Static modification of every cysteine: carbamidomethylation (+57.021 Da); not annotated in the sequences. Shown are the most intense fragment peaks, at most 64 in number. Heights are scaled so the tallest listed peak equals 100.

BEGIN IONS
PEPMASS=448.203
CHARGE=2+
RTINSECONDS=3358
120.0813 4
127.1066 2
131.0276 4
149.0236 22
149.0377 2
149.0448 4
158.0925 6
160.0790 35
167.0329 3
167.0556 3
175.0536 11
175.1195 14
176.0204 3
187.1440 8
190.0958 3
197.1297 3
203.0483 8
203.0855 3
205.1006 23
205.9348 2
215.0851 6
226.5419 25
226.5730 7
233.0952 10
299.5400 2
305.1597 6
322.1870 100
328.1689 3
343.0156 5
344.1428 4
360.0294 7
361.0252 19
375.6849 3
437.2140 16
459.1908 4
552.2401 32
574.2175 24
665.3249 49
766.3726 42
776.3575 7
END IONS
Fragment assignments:
  120.08 immonium F
  158.09 y1-NH3
  175.12 y1
  305.16 y2-NH3
  322.19 y2
  437.21 y3
  459.19 b4
  552.24 y4
  574.22 b5
Proposed sequence: M[Oxidation]PVDDFR
Match probability: 0.98
Close rivals: none
Modifications: oxidation on M1; Theoretical neutral mass: 894.3906 Da; Share of listed intensity explained: 39%; Cleavages seen: 4 of 6; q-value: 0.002; Specificity: one end was not made by the enzyme

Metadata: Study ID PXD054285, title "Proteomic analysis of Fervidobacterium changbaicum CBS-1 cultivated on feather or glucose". The analysed material came from Fervidobacterium changbaicum. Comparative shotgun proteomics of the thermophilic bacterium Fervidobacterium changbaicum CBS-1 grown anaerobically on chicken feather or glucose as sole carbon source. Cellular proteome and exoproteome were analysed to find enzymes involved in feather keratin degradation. Conditions of this sample: strain: CBS-1; genome: CP026721. Cleaved with trypsin. Data acquired on Orbitrap Exploris 480.